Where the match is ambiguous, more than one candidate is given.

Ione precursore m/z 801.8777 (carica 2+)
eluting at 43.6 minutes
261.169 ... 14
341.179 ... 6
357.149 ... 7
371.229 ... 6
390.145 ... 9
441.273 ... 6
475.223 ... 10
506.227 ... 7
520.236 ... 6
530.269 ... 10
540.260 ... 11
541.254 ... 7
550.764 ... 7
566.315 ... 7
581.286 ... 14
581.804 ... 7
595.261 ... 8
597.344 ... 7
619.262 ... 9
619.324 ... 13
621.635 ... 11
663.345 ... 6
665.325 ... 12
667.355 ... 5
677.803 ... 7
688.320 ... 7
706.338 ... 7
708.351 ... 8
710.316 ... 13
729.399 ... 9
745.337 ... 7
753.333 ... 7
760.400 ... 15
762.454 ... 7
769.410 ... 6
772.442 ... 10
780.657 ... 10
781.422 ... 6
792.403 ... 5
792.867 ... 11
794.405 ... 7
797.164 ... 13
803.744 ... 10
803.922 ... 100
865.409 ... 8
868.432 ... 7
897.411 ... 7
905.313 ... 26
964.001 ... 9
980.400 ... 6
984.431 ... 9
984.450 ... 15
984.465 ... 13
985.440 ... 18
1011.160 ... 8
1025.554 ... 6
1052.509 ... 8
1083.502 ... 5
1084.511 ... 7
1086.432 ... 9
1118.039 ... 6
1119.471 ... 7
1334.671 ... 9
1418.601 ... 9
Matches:
* IAGDYVSEEVW[Oxidation]YR (low)
Precursor neutral mass: 1601.741 Da
Peak labels:
261.169 ... 14 unknown
341.179 ... 6 unknown
357.149 ... 7 unknown
371.229 ... 6 unknown
390.145 ... 9 unknown
441.273 ... 6 unknown
475.223 ... 10 unknown
506.227 ... 7 unknown
520.236 ... 6 b5
530.269 ... 10 unknown
540.260 ... 11 y3
541.254 ... 7 unknown
550.764 ... 7 unknown
566.315 ... 7 unknown
581.286 ... 14 unknown
581.804 ... 7 unknown
595.261 ... 8 unknown
597.344 ... 7 unknown
619.262 ... 9 unknown
619.324 ... 13 unknown
621.635 ... 11 unknown
663.345 ... 6 unknown
665.325 ... 12 unknown
667.355 ... 5 unknown
677.803 ... 7 unknown
688.320 ... 7 b7-H2O
706.338 ... 7 b7
708.351 ... 8 unknown
710.316 ... 13 unknown
729.399 ... 9 unknown
745.337 ... 7 y12²⁺
753.333 ... 7 unknown
760.400 ... 15 unknown
762.454 ... 7 unknown
769.410 ... 6 unknown
772.442 ... 10 unknown
780.657 ... 10 unknown
781.422 ... 6 unknown
792.403 ... 5 unknown
792.867 ... 11 parent-H2O²⁺
794.405 ... 7 unknown
797.164 ... 13 unknown
803.744 ... 10 unknown
803.922 ... 100 unknown
865.409 ... 8 unknown
868.432 ... 7 unknown
897.411 ... 7 y6
905.313 ... 26 unknown
964.001 ... 9 unknown
980.400 ... 6 unknown
984.431 ... 9 unknown
984.450 ... 15 y7
984.465 ... 13 unknown
985.440 ... 18 unknown
1011.160 ... 8 unknown
1025.554 ... 6 unknown
1052.509 ... 8 unknown
1083.502 ... 5 y8
1084.511 ... 7 y8 13C
1086.432 ... 9 unknown
1118.039 ... 6 unknown
1119.471 ... 7 unknown
1334.671 ... 9 unknown
1418.601 ... 9 y11

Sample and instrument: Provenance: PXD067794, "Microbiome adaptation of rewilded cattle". The sample originates from Bos taurus. Sample details: material: feces; setting: rewilded free-ranging herd, forest and coastal foraging; extract: microbial cell protein, in-gel tryptic digest. The proteins were cleaved with trypsin. Data acquired on timsTOF Pro.